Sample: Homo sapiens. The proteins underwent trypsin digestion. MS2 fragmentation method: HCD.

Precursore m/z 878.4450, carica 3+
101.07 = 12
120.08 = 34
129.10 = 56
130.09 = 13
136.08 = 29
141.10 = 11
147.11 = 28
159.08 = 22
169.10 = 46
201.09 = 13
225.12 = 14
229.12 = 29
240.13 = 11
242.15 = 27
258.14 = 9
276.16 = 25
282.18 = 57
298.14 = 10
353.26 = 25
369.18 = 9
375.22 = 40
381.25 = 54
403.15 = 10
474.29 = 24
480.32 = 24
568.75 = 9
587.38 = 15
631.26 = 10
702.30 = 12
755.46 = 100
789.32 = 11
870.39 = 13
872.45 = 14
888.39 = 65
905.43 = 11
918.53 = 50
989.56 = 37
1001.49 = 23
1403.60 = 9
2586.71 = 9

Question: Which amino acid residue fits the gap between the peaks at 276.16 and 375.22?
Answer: That is a gap of 99.06, so it matches valine (V) (residue mass 99.07).

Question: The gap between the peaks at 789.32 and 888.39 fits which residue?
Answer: The two peaks differ by 99.07; this matches valine (V), residue mass 99.07.

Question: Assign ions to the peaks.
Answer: y1 147.11, y2 276.16, y3 375.22, y4 474.29, y5 587.38, y7 755.46, y8 918.53, y9 989.56, b2 258.14, b5 631.26, b6 702.30, b7 789.32, b8 888.39, b9 1001.49, b13 1403.60, y1-H2O 129.10, y1-NH3 130.09, b2-H2O 240.13, b3-H2O 369.18, b8-H2O 870.39, p-H2O+++ 872.45, internal PA-CO 141.10, internal AS 159.08, internal PA 169.10, internal AE 201.09, internal ID 229.12, internal LQ 242.15, internal PAL 282.18, internal PALV 381.25, internal EN(deam)AS 403.15, internal PALVV 480.32, Q immonium 101.07, Y immonium 136.08

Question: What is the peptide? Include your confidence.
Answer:
1. KEEEN(deam)ASVIDSAELQAYPALVVEK	0.99